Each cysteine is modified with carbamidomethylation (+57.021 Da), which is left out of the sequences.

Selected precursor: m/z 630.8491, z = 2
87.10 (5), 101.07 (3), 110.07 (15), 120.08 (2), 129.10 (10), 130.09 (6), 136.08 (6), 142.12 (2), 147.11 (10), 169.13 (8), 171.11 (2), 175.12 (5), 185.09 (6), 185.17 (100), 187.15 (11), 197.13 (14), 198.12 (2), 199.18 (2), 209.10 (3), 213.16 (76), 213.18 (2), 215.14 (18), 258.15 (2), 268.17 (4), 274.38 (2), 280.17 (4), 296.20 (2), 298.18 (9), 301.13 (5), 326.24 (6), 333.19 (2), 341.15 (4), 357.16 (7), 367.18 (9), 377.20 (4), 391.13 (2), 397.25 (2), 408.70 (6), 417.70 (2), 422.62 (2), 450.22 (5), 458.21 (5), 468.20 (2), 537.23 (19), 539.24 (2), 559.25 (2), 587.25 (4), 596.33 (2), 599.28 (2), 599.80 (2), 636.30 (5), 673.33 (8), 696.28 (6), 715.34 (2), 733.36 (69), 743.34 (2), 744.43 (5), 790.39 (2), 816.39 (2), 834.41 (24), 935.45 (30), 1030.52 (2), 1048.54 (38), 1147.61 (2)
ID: IVLTTPVCTEK
Confidence in the match: firm
Mods: only the fixed ones; Formula: C55H97N13O18S; Precursor error: +3.3 ppm; Explained intensity: 81%; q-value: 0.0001; Source protein: Eukaryotic translation initiation factor 2 subunit 3 (eIF2gamma, Q24208); Residues: 426-436; Species: Drosophila melanogaster
Fragment ions: 129.10 = y1-H2O, 130.09 = y1-NH3, 147.11 = y1, 169.13 = PV-CO internal, 185.17 = a2, 187.15 = LT-CO internal, 197.13 = PV internal, 213.16 = b2, 215.14 = LT internal, 258.15 = y2-H2O, 280.17 = TPV-H2O internal, 298.18 = TPV internal, 326.24 = b3, 357.16 = PVC internal, 367.18 = y6(2+), 377.20 = y3, 391.13 = CTE internal, 408.70 = y7-H2O(2+), 417.70 = y7(2+), 458.21 = TPVC internal, 537.23 = y4, 636.30 = y5, 715.34 = y6-H2O, 733.36 = y6, 816.39 = y7-H2O, 834.41 = y7, 935.45 = y8, 1030.52 = y9-H2O, 1048.54 = y9, 1147.61 = y10

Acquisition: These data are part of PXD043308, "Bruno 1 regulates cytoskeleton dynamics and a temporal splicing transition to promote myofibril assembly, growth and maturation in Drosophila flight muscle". The biological source of the sample is Drosophila melanogaster. The study examines how the CELF family RNA-binding protein Bruno 1 (Bru1) controls myofibril assembly, growth and maturation and a developmental splicing transition in Drosophila indirect flight muscle. Whole-proteome label-free mass spectrometry compared control (w1118) and bru1 mutant (bru1M2) flight muscle at 72 h after puparium formation and in 1-day adults, with 4 biological replicates per genotype, alongside mRNA-Seq. The sample: material: flight muscle. Proteins were digested with trypsin. MS2 spectra: HCD, acquired on Q Exactive HF.